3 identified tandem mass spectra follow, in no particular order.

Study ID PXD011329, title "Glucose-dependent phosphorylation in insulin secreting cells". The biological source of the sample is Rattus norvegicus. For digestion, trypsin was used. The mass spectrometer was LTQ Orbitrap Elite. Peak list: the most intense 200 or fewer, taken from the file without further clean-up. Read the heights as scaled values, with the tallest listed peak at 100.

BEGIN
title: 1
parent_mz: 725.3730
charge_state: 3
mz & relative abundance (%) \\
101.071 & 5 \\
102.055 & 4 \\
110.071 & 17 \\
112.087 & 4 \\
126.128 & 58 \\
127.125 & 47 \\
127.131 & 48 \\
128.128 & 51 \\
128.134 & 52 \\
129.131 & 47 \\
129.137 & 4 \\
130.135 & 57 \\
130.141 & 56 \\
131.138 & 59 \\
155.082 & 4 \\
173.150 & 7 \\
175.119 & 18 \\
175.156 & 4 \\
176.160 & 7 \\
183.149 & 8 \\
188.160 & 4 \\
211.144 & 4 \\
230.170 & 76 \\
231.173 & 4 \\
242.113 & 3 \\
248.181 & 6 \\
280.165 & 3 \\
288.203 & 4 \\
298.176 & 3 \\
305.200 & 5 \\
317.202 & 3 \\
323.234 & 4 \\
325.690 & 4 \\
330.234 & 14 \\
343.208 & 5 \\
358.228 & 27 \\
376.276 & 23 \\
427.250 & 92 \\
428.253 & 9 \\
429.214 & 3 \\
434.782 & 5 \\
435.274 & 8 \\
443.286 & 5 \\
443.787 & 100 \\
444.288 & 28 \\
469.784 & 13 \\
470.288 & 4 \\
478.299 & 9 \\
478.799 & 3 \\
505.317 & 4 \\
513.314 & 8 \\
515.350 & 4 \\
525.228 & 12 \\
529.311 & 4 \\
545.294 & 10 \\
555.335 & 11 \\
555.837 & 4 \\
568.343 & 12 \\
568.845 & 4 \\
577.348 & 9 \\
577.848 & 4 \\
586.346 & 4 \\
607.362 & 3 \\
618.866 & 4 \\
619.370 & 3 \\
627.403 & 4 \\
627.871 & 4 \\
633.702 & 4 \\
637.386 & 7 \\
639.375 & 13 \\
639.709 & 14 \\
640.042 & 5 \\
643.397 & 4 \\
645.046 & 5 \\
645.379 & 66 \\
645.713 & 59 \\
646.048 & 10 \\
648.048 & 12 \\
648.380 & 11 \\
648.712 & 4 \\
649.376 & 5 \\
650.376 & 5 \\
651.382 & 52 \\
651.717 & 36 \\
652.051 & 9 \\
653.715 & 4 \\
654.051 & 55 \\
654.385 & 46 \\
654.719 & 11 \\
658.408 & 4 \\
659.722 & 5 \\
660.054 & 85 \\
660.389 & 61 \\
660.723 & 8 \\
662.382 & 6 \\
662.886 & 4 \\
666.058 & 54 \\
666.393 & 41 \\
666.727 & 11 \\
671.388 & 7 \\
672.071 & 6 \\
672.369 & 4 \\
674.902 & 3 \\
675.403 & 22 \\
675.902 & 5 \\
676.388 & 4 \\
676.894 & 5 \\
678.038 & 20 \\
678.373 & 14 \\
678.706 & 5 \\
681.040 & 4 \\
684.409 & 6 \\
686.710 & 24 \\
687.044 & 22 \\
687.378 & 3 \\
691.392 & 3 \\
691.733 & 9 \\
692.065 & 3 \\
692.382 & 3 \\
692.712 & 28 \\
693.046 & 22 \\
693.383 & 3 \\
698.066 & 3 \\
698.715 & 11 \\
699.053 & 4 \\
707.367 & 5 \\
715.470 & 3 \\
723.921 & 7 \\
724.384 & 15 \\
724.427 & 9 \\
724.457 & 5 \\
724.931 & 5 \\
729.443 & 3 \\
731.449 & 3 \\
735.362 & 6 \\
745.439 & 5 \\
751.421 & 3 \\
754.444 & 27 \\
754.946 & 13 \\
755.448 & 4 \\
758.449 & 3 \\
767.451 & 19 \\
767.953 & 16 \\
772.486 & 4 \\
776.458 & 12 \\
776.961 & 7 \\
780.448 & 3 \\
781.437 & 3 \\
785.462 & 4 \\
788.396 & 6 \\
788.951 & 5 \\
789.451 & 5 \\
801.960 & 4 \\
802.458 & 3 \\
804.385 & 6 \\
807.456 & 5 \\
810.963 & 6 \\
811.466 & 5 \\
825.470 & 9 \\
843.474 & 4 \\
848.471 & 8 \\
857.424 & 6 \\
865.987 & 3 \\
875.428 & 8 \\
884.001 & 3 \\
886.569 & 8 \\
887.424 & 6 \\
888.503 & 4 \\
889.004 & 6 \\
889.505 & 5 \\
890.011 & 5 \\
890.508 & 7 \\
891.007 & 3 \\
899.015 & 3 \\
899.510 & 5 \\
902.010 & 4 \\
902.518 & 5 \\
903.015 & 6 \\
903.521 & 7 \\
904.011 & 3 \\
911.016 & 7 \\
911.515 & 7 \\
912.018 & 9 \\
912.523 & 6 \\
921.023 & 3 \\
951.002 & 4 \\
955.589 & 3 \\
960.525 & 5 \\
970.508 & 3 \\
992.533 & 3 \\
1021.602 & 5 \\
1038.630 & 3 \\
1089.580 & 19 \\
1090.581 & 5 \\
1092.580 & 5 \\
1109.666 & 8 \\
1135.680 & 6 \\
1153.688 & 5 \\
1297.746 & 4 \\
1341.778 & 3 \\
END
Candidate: [TMT6plex]-QS[Phospho]PISTPTS[Phospho]PGSLRK[TMT6plex]
Est. probability: 95%
Chemical formula: C82[13C]8H156N22[15N]2O33P2 | Theoretical neutral mass: 2173.0951 Da | Order not fixed by the main ion series: P3-I4, S5-S9, P10-S12, L13-R14
Peak annotations:
101.071  imm(Q)
112.087  imm(R-NH3)
126.128  reporter
127.125  reporter
127.131  reporter
128.128  reporter
128.134  reporter
129.131  reporter
129.137  reporter
130.135  reporter
130.141  reporter
131.138  reporter
230.170  tag ion
231.173  tag ion 13C
242.113  int PGS
280.165  int PIS-H2O
298.176  int PIS
323.234  y3²⁺
330.234  a1
358.228  b1
376.276  y1
427.250  b2-H3PO4
428.253  b2-H3PO4 13C
434.782  y6-H2O²⁺
435.274  y6-NH3²⁺
443.787  y6²⁺
444.288  y6²⁺ 13C
478.299  y7-H3PO4²⁺
478.799  y7-H3PO4²⁺ 13C
515.350  y2-NH3
525.228  b2
577.348  y9-H3PO4²⁺
577.848  y9-H3PO4²⁺ 13C
627.871  y10-H3PO4²⁺
637.386  b4-H3PO4
671.388  y11-H3PO4²⁺
692.712  parent-H3PO4³⁺
693.046  parent-H3PO4³⁺ 13C
693.383  parent-H3PO4³⁺ 13C2
707.367  a4
715.470  y4-NH3
735.362  b4
772.486  y5-NH3
776.458  y13-H3PO4²⁺
776.961  y13-H3PO4²⁺ 13C
804.385  b5-H2O
825.470  b6-H3PO4
886.569  y6
955.589  y7-H3PO4
1153.688  y9-H3PO4
1341.778  y11-H3PO4

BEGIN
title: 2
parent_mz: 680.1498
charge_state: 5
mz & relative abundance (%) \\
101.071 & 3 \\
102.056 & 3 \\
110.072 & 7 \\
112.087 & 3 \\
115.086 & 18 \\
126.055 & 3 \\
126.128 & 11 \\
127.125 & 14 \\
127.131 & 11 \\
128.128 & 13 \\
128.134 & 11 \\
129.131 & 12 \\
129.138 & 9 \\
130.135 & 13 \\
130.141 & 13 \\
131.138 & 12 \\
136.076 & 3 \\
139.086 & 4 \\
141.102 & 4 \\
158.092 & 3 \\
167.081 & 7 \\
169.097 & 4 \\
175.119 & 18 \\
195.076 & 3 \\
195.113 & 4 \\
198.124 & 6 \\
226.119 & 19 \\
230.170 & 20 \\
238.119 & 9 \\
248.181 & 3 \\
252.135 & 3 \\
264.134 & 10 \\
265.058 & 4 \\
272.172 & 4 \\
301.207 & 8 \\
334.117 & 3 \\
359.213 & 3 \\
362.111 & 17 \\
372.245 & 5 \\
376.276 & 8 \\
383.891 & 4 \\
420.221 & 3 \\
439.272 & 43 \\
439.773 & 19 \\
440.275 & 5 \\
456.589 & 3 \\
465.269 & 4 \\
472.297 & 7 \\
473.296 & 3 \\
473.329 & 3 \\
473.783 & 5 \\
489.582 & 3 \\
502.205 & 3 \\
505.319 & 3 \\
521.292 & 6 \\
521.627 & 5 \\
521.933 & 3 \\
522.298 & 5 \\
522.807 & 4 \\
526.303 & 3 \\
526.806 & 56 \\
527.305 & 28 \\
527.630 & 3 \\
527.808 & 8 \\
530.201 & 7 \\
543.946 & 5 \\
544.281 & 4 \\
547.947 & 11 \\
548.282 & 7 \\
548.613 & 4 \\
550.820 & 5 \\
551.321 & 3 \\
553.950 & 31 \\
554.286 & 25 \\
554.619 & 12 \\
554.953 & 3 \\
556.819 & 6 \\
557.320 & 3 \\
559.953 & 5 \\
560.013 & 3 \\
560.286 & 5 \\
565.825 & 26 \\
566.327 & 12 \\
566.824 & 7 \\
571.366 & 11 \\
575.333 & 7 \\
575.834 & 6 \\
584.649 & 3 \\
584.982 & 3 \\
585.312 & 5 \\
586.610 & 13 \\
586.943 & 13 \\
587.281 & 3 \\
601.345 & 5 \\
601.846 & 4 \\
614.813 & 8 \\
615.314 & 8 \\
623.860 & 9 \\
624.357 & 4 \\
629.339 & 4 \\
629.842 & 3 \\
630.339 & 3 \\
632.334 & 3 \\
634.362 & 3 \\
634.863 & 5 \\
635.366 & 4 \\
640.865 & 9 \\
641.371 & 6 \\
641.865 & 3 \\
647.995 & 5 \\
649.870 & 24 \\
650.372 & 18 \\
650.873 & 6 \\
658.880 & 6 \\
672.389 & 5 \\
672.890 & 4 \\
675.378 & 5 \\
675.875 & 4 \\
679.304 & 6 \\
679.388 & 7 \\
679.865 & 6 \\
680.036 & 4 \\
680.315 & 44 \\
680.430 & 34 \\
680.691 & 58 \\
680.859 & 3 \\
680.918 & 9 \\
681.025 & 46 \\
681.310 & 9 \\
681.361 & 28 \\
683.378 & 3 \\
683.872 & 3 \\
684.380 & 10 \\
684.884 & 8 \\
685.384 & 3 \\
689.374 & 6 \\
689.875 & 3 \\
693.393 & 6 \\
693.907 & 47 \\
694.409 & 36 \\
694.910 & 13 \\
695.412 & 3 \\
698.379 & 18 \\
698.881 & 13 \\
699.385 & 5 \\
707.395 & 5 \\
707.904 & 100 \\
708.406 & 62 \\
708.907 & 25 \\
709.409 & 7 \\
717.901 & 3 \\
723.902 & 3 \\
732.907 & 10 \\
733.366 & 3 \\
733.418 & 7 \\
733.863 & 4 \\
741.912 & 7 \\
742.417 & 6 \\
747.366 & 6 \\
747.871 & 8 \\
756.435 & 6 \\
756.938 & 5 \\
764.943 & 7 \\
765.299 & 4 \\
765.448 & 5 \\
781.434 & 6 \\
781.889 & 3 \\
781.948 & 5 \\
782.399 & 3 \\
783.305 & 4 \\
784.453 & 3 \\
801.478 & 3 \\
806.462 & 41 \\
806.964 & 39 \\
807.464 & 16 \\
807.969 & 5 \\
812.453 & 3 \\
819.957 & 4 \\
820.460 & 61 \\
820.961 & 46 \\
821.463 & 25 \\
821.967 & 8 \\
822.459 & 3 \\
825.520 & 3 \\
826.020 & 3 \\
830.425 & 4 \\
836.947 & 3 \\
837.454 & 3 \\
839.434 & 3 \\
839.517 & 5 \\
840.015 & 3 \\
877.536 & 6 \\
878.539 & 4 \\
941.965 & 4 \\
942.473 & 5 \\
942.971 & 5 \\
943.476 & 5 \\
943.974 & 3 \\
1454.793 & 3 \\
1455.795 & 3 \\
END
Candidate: [TMT6plex]-AATATRPPGPPPAPQPPS[Phospho]PAPSS[Phospho]PPRPALAR
Est. probability: 98%
Chemical formula: C142[13C]4H237N42[15N]O46P2 | Theoretical neutral mass: 3395.7108 Da | Order not fixed by the main ion series: T3-R6, P7-G9, P16-A20, P21-S23, P24-A30
Peak annotations:
101.071  imm(Q)
112.087  imm(R-NH3)
126.128  reporter
127.125  reporter
127.131  reporter
128.128  reporter
128.134  reporter
129.131  reporter
129.138  reporter
130.135  reporter
130.141  reporter
131.138  reporter
141.102  int PA-CO
158.092  y1-NH3
169.097  int PA
175.119  y1
195.113  int PP
198.124  int PQ-CO
226.119  int PQ
230.170  tag ion
252.135  int PPG
265.058  int PS[Phospho]
301.207  b1
362.111  int PPS[Phospho]
372.245  b2
420.221  int PQPP
439.272  y8²⁺
439.773  y8²⁺ 13C
440.275  y8²⁺ 13C2
473.783  y9-H3PO4²⁺
526.806  b9²⁺
527.305  b9²⁺ 13C
527.808  b9²⁺ 13C2
530.201  int PPS[Phospho]PA
565.825  y11-H3PO4²⁺
566.327  y11-H3PO4²⁺ 13C
566.824  y11-H3PO4²⁺ 13C2
575.333  b10²⁺
575.834  b10²⁺ 13C
586.610  y16³⁺
586.943  y16³⁺ 13C
587.281  y16³⁺ 13C2
601.345  y12-H3PO4²⁺
601.846  y12-H3PO4²⁺ 13C
614.813  y11²⁺
615.314  y11²⁺ 13C
623.860  b11²⁺
624.357  b11²⁺ 13C
649.870  y13-H3PO4²⁺
650.372  y13-H3PO4²⁺ 13C
650.873  y13-H3PO4²⁺ 13C2
672.389  b12²⁺
672.890  b12²⁺ 13C
707.904  b13²⁺
708.406  b13²⁺ 13C
708.907  b13²⁺ 13C2
709.409  b13²⁺ 13C3
733.366  y14-H3PO4²⁺
733.863  y14-H3PO4²⁺ 13C
756.435  b14²⁺
756.938  b14²⁺ 13C
781.889  y15-H3PO4²⁺
784.453  b6-NH3
801.478  b6
820.460  b15²⁺
820.961  b15²⁺ 13C
821.463  b15²⁺ 13C2
821.967  b15²⁺ 13C3
830.425  y16-H3PO4²⁺
877.536  y8
878.539  y8 13C

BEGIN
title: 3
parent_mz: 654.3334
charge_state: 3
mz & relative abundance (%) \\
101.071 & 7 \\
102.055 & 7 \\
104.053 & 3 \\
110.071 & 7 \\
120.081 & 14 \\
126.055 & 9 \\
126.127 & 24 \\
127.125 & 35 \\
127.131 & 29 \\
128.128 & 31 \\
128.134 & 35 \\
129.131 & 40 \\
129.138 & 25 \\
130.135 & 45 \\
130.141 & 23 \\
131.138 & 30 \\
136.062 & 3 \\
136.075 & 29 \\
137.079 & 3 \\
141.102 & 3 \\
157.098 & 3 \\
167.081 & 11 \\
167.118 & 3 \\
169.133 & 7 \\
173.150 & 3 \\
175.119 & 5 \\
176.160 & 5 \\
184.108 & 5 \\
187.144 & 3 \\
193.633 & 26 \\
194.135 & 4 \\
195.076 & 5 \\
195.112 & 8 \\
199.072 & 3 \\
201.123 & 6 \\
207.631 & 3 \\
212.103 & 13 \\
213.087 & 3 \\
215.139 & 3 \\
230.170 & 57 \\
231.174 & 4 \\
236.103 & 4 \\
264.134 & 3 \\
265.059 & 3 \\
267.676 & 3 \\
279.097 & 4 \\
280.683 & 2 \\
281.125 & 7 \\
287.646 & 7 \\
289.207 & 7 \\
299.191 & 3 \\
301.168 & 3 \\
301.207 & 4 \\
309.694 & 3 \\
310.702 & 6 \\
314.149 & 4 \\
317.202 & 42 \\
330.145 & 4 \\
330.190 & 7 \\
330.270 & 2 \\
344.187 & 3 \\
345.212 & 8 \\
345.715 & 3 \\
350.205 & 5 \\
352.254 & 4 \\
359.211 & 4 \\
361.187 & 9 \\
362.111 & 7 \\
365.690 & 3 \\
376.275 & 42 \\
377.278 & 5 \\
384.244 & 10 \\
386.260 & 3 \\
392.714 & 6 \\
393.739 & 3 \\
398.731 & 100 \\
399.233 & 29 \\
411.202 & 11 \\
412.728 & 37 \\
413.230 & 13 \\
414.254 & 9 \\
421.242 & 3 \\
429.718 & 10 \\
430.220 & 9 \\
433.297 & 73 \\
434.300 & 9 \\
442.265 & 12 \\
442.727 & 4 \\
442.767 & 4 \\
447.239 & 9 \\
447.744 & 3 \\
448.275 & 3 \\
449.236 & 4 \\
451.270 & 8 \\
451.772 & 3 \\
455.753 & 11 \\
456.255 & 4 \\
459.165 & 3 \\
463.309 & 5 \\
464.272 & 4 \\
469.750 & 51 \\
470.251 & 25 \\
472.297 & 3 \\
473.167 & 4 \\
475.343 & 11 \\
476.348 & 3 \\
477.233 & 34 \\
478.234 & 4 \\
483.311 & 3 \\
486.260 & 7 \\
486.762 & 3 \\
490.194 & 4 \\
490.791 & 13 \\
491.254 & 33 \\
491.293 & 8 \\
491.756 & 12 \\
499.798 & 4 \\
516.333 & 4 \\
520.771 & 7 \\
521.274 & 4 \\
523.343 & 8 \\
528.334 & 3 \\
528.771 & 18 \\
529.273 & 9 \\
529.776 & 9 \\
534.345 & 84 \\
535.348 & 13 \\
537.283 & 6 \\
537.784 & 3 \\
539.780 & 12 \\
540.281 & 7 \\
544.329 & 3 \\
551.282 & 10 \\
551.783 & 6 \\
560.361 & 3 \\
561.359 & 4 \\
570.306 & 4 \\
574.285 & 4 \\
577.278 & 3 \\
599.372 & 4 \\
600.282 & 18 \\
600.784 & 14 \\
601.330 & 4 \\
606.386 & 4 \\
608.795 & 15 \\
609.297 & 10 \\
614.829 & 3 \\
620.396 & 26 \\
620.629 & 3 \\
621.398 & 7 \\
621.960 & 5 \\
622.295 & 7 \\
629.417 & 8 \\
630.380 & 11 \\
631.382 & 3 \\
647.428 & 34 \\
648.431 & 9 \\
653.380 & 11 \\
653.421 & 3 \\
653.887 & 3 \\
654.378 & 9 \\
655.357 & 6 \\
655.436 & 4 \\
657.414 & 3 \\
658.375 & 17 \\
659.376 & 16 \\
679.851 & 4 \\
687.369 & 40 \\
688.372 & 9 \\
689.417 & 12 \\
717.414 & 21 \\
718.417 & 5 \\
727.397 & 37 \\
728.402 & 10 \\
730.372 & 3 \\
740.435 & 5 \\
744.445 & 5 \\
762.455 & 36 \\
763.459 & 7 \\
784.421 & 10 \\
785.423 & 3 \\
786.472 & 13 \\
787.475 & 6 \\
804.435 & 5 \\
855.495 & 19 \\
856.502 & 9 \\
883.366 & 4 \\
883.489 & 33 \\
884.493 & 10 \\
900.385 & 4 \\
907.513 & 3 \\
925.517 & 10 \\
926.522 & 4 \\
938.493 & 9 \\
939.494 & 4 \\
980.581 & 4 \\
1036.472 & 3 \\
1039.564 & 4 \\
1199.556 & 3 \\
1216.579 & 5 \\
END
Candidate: [TMT6plex]-SPPFS[Phospho]PNYDLTGK[TMT6plex]
Est. probability: 99%
Chemical formula: C81[13C]8H136N17[15N]2O28P | Theoretical neutral mass: 1959.9749 Da | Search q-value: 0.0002 | Order not fixed by the main ion series: P3-F4, S5-P6
Peak annotations:
120.081  imm(F)
126.127  reporter
127.125  reporter
127.131  reporter
128.128  reporter
128.134  reporter
129.131  reporter
129.138  reporter
130.135  reporter
130.141  reporter
131.138  reporter
136.075  imm(Y)
137.079  imm(Y) 13C
230.170  tag ion
231.174  tag ion 13C
267.676  y3²⁺
289.207  a1
317.202  b1
376.275  y1
377.278  y1 13C
386.260  a2
414.254  b2
433.297  y2
434.300  y2 13C
483.311  a3
490.194  int PNYD
516.333  y3-H2O
534.345  y3
535.348  y3 13C
629.417  y4-H2O
630.380  a4
631.382  a4 13C
647.428  y4
648.431  y4 13C
658.375  b4
727.397  b5-H3PO4
728.402  b5-H3PO4 13C
744.445  y5-H2O
762.455  y5
763.459  y5 13C
907.513  y6-H2O
925.517  y6
926.522  y6 13C
938.493  b7-H3PO4
939.494  b7-H3PO4 13C
1036.472  b7
1039.564  y7
1216.579  b9-H3PO4